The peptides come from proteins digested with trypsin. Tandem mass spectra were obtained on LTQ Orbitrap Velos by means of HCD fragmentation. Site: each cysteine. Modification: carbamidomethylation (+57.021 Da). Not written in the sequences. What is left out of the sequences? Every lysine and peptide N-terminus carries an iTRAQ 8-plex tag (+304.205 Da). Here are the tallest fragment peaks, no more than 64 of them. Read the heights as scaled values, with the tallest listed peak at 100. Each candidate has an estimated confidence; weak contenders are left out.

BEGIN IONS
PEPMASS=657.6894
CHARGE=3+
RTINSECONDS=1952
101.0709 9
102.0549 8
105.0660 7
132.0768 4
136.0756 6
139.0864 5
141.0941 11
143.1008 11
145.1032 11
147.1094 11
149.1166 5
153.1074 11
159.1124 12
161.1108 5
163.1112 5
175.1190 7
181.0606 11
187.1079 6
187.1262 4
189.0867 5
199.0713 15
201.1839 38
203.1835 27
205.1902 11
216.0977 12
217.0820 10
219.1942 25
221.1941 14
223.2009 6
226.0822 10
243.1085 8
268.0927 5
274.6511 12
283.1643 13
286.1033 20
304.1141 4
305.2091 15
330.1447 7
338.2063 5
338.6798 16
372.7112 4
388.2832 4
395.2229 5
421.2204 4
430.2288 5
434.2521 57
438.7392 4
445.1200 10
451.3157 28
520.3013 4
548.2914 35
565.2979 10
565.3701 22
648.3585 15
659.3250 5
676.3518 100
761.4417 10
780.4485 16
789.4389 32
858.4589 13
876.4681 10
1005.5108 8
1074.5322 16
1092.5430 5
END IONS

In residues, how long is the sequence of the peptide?
12 residues long.

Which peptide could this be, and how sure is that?
ENQLSESVSQNK 99%

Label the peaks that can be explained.
101.0709 (imm. Q), 102.0549 (imm. E), 159.1124 (SV-CO internal), 187.1079 (SV internal), 189.0867 (SE-CO internal), 199.0713 (SE-H2O internal), 216.0977 (SQ internal), 217.0820 (SE internal), 243.1085 (NQ internal), 286.1033 (SES-H2O internal), 304.1141 (SES internal), 305.2091 (cleaved tag), 330.1447 (SQN internal), 434.2521 (b1), 451.3157 (y1), 520.3013 (a2), 548.2914 (b2), 648.3585 (y9++), 659.3250 (b3-NH3), 676.3518 (b3), 761.4417 (a4), 780.4485 (y4), 789.4389 (b4), 858.4589 (b5-H2O), 876.4681 (b5), 1005.5108 (b6), 1074.5322 (b7-H2O), 1092.5430 (b7)

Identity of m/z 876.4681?
Ion b5 is the peak at m/z 876.4681: the first 5 residues (ENQLS), charge 1+.